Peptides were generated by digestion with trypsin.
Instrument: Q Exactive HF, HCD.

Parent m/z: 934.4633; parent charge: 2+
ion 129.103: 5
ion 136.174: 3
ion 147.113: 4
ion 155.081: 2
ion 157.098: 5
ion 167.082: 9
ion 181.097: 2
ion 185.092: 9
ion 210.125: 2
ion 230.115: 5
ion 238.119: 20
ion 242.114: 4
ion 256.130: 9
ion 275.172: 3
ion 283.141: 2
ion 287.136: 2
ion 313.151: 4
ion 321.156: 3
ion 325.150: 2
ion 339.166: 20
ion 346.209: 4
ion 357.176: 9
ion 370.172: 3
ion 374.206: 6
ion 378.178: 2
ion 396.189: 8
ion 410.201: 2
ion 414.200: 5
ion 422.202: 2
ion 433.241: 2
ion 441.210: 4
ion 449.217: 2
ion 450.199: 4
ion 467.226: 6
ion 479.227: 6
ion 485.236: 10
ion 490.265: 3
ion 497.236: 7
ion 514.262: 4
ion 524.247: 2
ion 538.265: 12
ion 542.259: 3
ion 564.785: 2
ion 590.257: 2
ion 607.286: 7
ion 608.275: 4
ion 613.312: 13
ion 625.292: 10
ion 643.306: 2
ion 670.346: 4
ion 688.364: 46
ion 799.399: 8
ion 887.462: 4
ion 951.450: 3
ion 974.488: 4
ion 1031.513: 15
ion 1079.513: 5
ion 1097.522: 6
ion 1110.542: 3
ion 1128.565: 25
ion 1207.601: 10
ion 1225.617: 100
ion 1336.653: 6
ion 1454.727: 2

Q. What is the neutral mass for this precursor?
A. It is 1866.912 Da, since (m/z − 1.00728) × 2 gives that value.

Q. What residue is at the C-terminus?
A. K, that is, lysine.

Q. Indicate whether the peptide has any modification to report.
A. No, nothing to report.

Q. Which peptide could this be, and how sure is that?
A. GTPSATQPPGSAQPTGSAGAK
Confidence: 0.98
Not ruled out: none close

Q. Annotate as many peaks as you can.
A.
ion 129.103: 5 [y1-H2O]
ion 136.174: 3 [unassigned]
ion 147.113: 4 [y1]
ion 155.081: 2 [int PG]
ion 157.098: 5 [int PS-CO]
ion 167.082: 9 [int PS-H2O]
ion 181.097: 2 [unassigned]
ion 185.092: 9 [int PS]
ion 210.125: 2 [unassigned]
ion 230.115: 5 [int TQ]
ion 238.119: 20 [b3-H2O]
ion 242.114: 4 [int PGS]
ion 256.130: 9 [b3]
ion 275.172: 3 [y3]
ion 283.141: 2 [unassigned]
ion 287.136: 2 [int SAQ]
ion 313.151: 4 [int PGSA]
ion 321.156: 3 [unassigned]
ion 325.150: 2 [b4-H2O]
ion 339.166: 20 [int PPGS]
ion 346.209: 4 [y4]
ion 357.176: 9 [int TPSA]
ion 370.172: 3 [unassigned]
ion 374.206: 6 [unassigned]
ion 378.178: 2 [unassigned]
ion 396.189: 8 [b5-H2O]
ion 410.201: 2 [int PPGSA]
ion 414.200: 5 [b5]
ion 422.202: 2 [unassigned]
ion 433.241: 2 [y5]
ion 441.210: 4 [int PGSAQ]
ion 449.217: 2 [unassigned]
ion 450.199: 4 [unassigned]
ion 467.226: 6 [unassigned]
ion 479.227: 6 [unassigned]
ion 485.236: 10 [int PSATQ]
ion 490.265: 3 [y6]
ion 497.236: 7 [b6-H2O]
ion 514.262: 4 [unassigned]
ion 524.247: 2 [unassigned]
ion 538.265: 12 [int PPGSAQ]
ion 542.259: 3 [unassigned]
ion 564.785: 2 [y13++]
ion 590.257: 2 [unassigned]
ion 607.286: 7 [unassigned]
ion 608.275: 4 [unassigned]
ion 613.312: 13 [y14++]
ion 625.292: 10 [b7-H2O]
ion 643.306: 2 [b7]
ion 670.346: 4 [y8-H2O]
ion 688.364: 46 [y8]
ion 799.399: 8 [y9-NH3]
ion 887.462: 4 [y10]
ion 951.450: 3 [unassigned]
ion 974.488: 4 [y11]
ion 1031.513: 15 [y12]
ion 1079.513: 5 [unassigned]
ion 1097.522: 6 [unassigned]
ion 1110.542: 3 [unassigned]
ion 1128.565: 25 [y13]
ion 1207.601: 10 [y14-H2O]
ion 1225.617: 100 [y14]
ion 1336.653: 6 [y15-NH3]
ion 1454.727: 2 [y16]

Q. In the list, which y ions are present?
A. y1, y3, y4, y5, y6, y8, y10, y11, y12, y13, y14 and y16.

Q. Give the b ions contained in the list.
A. b3, b5 and b7.